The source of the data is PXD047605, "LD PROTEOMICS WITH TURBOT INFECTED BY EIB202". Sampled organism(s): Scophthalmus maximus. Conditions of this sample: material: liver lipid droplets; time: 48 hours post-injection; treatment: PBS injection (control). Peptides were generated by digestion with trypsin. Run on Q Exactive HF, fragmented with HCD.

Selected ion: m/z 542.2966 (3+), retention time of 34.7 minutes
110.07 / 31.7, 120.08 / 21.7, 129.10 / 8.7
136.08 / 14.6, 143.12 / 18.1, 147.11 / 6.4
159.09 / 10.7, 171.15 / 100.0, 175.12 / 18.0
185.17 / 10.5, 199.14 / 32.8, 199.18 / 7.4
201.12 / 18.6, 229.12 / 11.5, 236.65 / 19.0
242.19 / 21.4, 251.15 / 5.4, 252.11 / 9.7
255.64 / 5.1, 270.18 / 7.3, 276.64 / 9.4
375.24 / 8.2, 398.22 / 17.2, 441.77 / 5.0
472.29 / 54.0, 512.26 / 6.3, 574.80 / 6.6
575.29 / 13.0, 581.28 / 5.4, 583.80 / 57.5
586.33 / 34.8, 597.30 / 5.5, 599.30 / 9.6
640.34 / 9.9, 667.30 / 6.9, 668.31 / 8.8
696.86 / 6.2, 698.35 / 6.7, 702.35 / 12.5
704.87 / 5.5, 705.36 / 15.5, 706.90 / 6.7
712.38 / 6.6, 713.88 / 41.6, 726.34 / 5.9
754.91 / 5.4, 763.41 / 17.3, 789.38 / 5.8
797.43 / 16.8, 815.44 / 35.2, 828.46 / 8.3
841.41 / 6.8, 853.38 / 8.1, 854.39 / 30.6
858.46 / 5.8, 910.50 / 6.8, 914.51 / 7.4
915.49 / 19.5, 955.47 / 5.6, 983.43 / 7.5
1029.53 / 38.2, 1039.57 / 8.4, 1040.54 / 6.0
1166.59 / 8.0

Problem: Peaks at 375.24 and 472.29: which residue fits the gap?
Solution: Spacing 97.05 -> proline (P), residue mass 97.05.

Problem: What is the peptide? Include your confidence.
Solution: VVFLHNSLENPSIR (prob. 99%)

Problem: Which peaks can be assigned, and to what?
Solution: 175.12 -> y1, 375.24 -> y3, 472.29 -> y4, 236.65 -> y4²⁺, 586.33 -> y5, 828.46 -> y7, 915.49 -> y8, 1029.53 -> y9, 1166.59 -> y10, 583.80 -> y10²⁺, 640.34 -> y11²⁺, 713.88 -> y12²⁺, 763.41 -> y13²⁺, 199.14 -> b2, 797.43 -> b7, 1039.57 -> b9, 698.35 -> y6-NH3, 574.80 -> y10-H2O²⁺, 575.29 -> y10-NH3²⁺, 704.87 -> y12-H2O²⁺, 705.36 -> y12-NH3²⁺, 171.15 -> a2, 201.12 -> internal-SL, 251.15 -> internal-LH, 252.11 -> internal-HN, 398.22 -> internal-FLH, 512.26 -> internal-FLHN, 110.07 -> imm H, 120.08 -> imm F